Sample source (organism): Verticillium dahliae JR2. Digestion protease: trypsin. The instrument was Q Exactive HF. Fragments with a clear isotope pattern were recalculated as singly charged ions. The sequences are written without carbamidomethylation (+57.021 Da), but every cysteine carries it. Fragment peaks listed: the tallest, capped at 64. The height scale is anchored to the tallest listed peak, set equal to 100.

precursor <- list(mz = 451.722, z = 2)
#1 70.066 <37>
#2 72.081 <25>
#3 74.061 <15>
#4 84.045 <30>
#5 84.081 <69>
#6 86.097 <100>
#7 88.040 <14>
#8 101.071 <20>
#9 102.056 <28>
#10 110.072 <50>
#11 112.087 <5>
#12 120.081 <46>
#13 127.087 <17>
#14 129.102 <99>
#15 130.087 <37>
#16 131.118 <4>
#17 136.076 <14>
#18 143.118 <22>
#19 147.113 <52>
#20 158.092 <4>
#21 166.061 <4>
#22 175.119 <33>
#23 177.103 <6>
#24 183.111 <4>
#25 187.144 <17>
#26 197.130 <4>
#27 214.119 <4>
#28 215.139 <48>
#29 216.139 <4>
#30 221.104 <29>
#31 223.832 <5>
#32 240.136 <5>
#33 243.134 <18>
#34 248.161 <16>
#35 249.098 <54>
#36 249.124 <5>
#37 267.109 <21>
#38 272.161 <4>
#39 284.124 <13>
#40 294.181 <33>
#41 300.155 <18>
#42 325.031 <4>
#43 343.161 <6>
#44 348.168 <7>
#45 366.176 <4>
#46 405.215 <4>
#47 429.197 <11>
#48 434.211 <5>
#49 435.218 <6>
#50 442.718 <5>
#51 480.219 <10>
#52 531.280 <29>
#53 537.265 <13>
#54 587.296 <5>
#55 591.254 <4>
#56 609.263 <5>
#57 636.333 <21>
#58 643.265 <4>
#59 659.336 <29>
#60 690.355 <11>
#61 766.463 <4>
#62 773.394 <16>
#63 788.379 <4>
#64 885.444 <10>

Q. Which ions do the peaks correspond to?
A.
mz,ion
147.113,y1+ +K
294.181,y2+ +F
537.265,y4+ +NE
636.333,y5+ +V
773.394,y6+ +H
267.109,b2+ +EH
366.176,b3+ +V
480.219,b4+ +N
609.263,b5+ +E
129.102,y1-H2O+
130.087,y1-NH3+
405.215,y3-H2O+
249.098,b2-H2O+
348.168,b3-H2O+
591.254,b5-H2O+
102.056,a1+
442.718,precursor-H2O++
343.161,int VNE
72.081,immonium V
84.045,immonium E-H2O
84.081,immonium K-NH3
110.072,immonium H
120.081,immonium F

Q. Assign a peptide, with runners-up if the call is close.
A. EHVNEFK
Certainty: firm